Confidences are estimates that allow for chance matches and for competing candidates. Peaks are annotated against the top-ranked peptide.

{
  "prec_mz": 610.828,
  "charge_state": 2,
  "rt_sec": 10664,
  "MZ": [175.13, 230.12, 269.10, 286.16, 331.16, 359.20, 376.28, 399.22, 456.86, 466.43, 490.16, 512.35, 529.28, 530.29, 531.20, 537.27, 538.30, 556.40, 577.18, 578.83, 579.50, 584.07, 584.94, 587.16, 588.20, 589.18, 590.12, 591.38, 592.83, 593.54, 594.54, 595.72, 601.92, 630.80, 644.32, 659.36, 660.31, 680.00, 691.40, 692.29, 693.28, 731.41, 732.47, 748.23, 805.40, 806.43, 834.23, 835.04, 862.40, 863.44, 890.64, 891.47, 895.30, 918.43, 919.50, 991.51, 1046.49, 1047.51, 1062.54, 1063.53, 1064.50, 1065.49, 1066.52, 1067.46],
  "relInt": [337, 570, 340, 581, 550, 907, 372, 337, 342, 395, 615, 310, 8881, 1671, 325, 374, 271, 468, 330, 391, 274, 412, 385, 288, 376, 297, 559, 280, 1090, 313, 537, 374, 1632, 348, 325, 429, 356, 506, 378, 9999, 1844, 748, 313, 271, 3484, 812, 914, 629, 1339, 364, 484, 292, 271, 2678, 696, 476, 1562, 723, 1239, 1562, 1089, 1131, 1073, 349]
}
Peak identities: y1 175.13; y4 529.28; y5 644.32; y6 731.41; y7 862.40; b1 359.20; b2 490.16; b3 577.18; b4 692.29; b5 805.40; b6 918.43; b7 1046.49; y2-NH3 286.16; y3-NH3 399.22; y4-NH3 512.35; a1 331.16; p-H2O++ 601.92; y4 isotope 530.29; b4 isotope 693.28; y6 isotope 732.47; b5 isotope 806.43; y7 isotope 863.44; b6 isotope 919.50; b7 isotope 1047.51
Ranked matches:
#1 [+229.1629]-EMSDIIQR [high]
Elemental formula: C48[13C]4H90N13[15N]O17S | Monoisotopic mass: 1219.6434 Da | Bonds covered: 7 of 7 | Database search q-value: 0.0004 | From protein: Guanine nucleotide-binding protein G(t) subunit alpha-1 (Gnat1, P20612)

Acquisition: Species: Mus musculus. The study tests whether alternative complement pathway factor B (Cfb) is needed for sub-RPE deposit formation in Efemp1 R345W knock-in mice, a model with features of age-related macular degeneration. Eye proteomes from aged mice of different genotypes were compared by TMT11 multiplexed quantitative proteomics. All runs are fractions of one pooled labelled sample. Digestion of the proteins employed trypsin. For these measurements the instrument was Orbitrap Fusion Lumos and fragmentation was done by CID. Fragment tolerance: 0.5 m/z.